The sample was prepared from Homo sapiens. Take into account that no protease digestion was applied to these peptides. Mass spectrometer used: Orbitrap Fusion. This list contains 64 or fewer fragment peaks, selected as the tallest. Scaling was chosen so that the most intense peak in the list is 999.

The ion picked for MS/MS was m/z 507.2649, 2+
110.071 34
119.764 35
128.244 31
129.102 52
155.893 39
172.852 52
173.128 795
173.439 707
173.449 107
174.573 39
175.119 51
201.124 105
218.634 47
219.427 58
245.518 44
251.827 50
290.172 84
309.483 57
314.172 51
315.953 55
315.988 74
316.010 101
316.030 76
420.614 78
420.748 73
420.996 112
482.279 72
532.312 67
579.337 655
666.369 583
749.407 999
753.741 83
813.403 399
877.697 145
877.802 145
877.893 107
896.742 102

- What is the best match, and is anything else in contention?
    SIM[+15.9949]SPGHLR - firm

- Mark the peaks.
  [(749.407, "y7-CH4SO"), (173.128, "a2"), (579.337, "y5"), (666.369, "y6"), (813.403, "y7"), (201.124, "b2"), (290.172, "y5 2+"), (482.279, "y4"), (175.119, "y1"), (110.071, "imm H")]

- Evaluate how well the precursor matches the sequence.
  Error +2.8 ppm vs. calculated m/z 507.2635.